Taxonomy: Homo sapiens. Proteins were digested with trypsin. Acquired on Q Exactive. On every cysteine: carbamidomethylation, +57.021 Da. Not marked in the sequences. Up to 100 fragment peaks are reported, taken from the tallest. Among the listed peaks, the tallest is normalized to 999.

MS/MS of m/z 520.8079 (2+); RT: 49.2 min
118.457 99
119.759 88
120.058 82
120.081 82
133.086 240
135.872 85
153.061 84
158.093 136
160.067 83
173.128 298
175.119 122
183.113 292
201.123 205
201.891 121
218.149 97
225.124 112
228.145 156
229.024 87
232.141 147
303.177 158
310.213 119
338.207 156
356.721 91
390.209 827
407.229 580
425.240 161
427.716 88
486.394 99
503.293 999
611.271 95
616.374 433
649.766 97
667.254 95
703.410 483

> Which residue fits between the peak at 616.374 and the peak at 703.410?
A difference of 87.036 is observed; it matches serine (S), residue mass 87.032.

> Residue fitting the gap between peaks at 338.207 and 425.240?
The distance between the peaks is 87.033, which fits the residue mass of serine (S), 87.032.

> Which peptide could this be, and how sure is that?
1. (-17.03)-QLLSLLSAGR	high

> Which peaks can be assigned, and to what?
175.119 (y(1) +R); 232.141 (y(2) +G); 303.177 (y(3) +A); 390.209 (y(4) +S); 503.293 (y(5) +L); 616.374 (y(6) +L); 703.410 (y(7) +S); 225.124 (b(2) +(-17.03)-QL); 338.207 (b(3) +L); 425.240 (b(4) +S); 158.093 (y(1)-NH3); 407.229 (b(4)-H2O); 310.213 (a(3)); 173.128 (internal LS-CO); 183.113 (internal LS-H2O); 201.123 (internal LS)

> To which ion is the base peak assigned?
The annotation at m/z 503.293 is y(5), which stands for the last 5 residues (LSAGR), charge 1+.

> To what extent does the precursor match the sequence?
Calculation gives m/z 520.8086, hence an error of -1.3 ppm.

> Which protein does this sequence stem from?
A disintegrin and metalloproteinase with thrombospondin motifs 13 (ADAMTS13, Q76LX8), residues 269 to 278.